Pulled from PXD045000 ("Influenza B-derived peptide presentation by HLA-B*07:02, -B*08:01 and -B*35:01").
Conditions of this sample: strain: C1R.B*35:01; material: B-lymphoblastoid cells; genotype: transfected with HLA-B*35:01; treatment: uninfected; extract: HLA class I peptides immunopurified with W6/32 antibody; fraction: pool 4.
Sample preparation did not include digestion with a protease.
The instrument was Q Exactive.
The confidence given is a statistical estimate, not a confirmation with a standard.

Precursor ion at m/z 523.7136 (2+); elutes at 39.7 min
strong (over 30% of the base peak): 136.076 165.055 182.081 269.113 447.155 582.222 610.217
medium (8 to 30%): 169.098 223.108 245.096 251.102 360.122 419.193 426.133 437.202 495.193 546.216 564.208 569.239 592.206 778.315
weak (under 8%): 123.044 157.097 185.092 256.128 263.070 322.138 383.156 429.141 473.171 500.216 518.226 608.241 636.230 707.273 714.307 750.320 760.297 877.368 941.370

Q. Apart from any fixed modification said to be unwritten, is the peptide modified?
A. Yes, the peptide has oxidation on M3.

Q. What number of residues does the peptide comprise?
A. Residue count: 9.

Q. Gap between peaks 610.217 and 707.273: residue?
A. The observed gap, 97.056, agrees with the residue mass of proline (P), 97.053.

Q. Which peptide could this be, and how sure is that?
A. {"SPM[+15.9949]DYPASY": "99%"}

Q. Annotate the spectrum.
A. 182.081 y1 | 610.217 b5 | 269.113 y2 | 136.076 Imm-Y | 582.222 a5 | 447.155 b4 | 419.193 y4-H2O | 360.122 int PM[+15.9949]D | 592.206 b5-H2O | 778.315 b7 | 251.102 y2-H2O | 546.216 b5-CH4SO | 245.096 int PM[+15.9949] | 437.202 y4 | 169.098 int PA | 426.133 int M[+15.9949]DY | 256.128 int PAS | 157.097 a2 | 941.370 y8-H2O | 263.070 int M[+15.9949]D | 322.138 y3-H2O | 185.092 b2 | 760.297 b7-H2O | 429.141 b4-H2O | 714.307 b7-CH4SO | 707.273 b6 | 383.156 b4-CH4SO